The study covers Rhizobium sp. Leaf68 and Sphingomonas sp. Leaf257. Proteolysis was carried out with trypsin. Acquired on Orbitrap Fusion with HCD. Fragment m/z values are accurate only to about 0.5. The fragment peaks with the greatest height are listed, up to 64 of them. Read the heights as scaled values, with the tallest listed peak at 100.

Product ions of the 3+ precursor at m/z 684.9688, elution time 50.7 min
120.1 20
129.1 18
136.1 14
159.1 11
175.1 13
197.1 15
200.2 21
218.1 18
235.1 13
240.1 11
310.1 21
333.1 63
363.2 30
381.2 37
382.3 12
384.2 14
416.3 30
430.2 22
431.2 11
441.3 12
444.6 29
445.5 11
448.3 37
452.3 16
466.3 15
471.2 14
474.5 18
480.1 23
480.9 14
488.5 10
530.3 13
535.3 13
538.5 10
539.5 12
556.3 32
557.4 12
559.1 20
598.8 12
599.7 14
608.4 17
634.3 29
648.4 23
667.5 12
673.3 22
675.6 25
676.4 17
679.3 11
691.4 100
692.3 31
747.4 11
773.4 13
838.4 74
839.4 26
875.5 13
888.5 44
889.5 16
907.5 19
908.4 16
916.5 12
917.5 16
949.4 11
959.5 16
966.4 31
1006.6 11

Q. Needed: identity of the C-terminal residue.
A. The residue is arginine (R).

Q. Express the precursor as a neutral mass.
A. Subtract 1.00728 from the m/z and multiply the result by 3: 2051.885 Da.

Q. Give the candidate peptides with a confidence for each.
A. GRGLGDC(cam)GDAQQFGWDGTR (confidence 0.99)

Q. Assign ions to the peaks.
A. {"F immonium": 120.1, "b3++": 136.1, "W immonium": 159.1, "y1": 175.1, "b2-NH3": 197.1, "y3": 333.1, "b4": 384.2, "b5": 441.3, "b9++": 444.6, "y4": 448.3, "b10-H2O++": 471.2, "b11-H2O++": 535.3, "b6": 556.3, "b6 isotope": 557.4, "b12++": 608.4, "y5": 634.3, "p-H2O+++": 679.3, "y6": 691.4, "y6 isotope": 692.3, "b8": 773.4, "y7": 838.4, "y7 isotope": 839.4, "b9": 888.5, "y8-NH3": 949.4, "b10": 959.5, "y8": 966.4}

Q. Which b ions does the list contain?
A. b3, b4, b5, b6, b8, b9, b10 and b12.

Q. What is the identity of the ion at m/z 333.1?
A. Identity of m/z 333.1: y3 - the last 3 residues (GTR), charge 1+.

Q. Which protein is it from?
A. DUF1176 domain-containing protein (N4G62_10320, A0ABU5LR69, Sphingomonas sanguinis), residues 289 to 307.

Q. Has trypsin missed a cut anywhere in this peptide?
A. 1 altogether: after R2.